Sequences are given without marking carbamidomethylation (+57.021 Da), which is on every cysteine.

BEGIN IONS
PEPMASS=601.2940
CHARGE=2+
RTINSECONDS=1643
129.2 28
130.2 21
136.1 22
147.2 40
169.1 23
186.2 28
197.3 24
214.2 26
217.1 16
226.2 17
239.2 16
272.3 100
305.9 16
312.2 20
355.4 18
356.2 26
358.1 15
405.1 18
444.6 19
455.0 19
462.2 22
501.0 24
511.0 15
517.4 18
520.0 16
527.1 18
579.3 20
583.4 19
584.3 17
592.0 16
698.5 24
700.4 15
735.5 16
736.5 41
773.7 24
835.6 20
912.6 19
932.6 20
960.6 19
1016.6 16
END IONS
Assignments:
- y2, 272.3
- y9, 960.6
- b7, 700.4
- b3-NH3, 312.2
- a2, 214.2
Peptide call: QLSAQTADDPR (65%); or GQNEDQNVGIK (5%)
Neutral mass: 1200.573 Da

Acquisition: Proteolysis was carried out with trypsin. MS/MS fragmentation: HCD. Fragment masses are of low resolution, good to about 0.5 m/z.